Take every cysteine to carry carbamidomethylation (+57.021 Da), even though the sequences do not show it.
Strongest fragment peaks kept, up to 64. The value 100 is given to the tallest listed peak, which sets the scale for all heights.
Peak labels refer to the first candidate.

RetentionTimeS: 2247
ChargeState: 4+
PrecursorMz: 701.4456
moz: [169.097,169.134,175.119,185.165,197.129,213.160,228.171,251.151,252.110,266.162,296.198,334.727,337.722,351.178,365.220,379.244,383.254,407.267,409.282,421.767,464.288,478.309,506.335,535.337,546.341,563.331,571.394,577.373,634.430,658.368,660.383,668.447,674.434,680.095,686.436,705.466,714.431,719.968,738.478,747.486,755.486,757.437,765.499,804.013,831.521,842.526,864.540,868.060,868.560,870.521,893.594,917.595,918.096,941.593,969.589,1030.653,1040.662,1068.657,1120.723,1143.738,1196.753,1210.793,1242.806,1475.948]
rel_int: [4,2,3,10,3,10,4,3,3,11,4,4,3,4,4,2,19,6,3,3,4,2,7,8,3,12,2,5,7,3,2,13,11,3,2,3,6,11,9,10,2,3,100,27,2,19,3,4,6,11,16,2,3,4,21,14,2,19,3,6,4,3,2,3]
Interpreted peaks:
175.12  y1
571.39  y5
668.45  y6
334.73  y6^2
765.50  y7
383.25  y7^2
893.59  y8
1030.65  y9
1143.74  y10
1242.81  y11
719.97  y13^2
755.49  y14^2
804.01  y15^2
868.06  y16^2
917.60  y17^2
1120.72  y21^2
747.49  y21^3
213.16  b2
563.33  b5
660.38  b6
757.44  b7
870.52  b8
969.59  b9
1068.66  b10
1196.75  b11
680.10  b19^3
185.17  a2
535.34  a5
842.53  a8
941.59  a9
1040.66  a10
169.10  int(PA)
169.13  int(PV-CO)
197.13  int(PV)
228.17  int(VK)
251.15  int(LH)
252.11  int(NH)
266.16  int(HK)
296.20  int(PVV)
351.18  int(VNH)
365.22  int(PAPV)
379.24  int(LHK)
407.27  int(PPLV)
409.28  int(PLVV)
464.29  int(PAPVV)
506.34  int(PPLVV)
546.34  int(PVVLH)
577.37  int(PAPVVL)
634.43  int(PPLVVK)
674.43  int(PVVLHK)
868.56  y16^2+i
918.10  y17^2+i
First choice: VLVNHPPLVVKPAPVVLHKPPAIVLR
Certainty: 99%
Competing matches: none in contention
Modifications: none; Calculated mass: 2801.7524 Da; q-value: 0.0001; Neutral mass: 2801.753 Da; Residues the ladder does not order: V1-L2, V3-H5, P14-V15, A22-L25

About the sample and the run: Biological source: Drosophila melanogaster. Recorded for this sample: material: ovary; genotype: transgenic Zucchini-TurboID; treatment: bait: Zucchini-TurboID; extract: streptavidin-enriched biotinylated peptides. For digestion, trypsin was used. The spectra come from Orbitrap Eclipse, and fragmentation was by HCD.